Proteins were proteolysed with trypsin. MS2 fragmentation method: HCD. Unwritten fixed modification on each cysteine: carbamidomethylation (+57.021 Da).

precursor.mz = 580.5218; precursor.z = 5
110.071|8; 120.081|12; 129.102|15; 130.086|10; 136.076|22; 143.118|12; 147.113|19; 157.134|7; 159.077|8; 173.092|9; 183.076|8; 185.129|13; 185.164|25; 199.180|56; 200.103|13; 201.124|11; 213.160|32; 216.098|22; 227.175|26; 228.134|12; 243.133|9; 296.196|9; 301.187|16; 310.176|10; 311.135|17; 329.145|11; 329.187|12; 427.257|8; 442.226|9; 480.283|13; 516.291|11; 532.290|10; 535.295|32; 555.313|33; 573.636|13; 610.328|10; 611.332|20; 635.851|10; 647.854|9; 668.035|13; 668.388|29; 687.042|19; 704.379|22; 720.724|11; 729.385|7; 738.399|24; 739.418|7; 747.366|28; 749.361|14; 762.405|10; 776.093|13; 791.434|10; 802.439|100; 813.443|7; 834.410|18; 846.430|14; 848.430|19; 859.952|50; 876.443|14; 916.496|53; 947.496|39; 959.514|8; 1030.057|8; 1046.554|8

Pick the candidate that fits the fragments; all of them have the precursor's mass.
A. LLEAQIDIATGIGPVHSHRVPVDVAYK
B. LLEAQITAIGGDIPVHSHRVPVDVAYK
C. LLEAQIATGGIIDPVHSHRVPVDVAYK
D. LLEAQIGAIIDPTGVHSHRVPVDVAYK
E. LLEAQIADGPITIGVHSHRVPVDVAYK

Select C (LLEAQIATGGIIDPVHSHRVPVDVAYK).

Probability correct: 99%
Fragment matches: y1 = 147.113 | y2 = 310.176 | y4 = 480.283 | y7 = 791.434 | y11^2 = 635.851 | y12^2 = 704.379 | y14^2 = 802.439 | y14^3 = 535.295 | y15^2 = 859.952 | y15^3 = 573.636 | y16^2 = 916.496 | y16^3 = 611.332 | y18^3 = 668.035 | y19^2 = 1030.057 | y19^3 = 687.042 | y20^3 = 720.724 | b2 = 227.175 | b4 = 427.257 | b5 = 555.313 | y1-H2O = 129.102 | y1-NH3 = 130.086 | a2 = 199.180 | IA-CO internal = 157.134 | TG internal = 159.077 | AT internal = 173.092 | IA internal = 185.129 | AQ internal = 200.103 | TGG internal = 216.098 | GGI internal = 228.134 | LE internal = 243.133 | VPV internal = 296.196 | EAQ-H2O internal = 311.135 | EAQ internal = 329.145 | imm. H = 110.071 | imm. Y = 136.076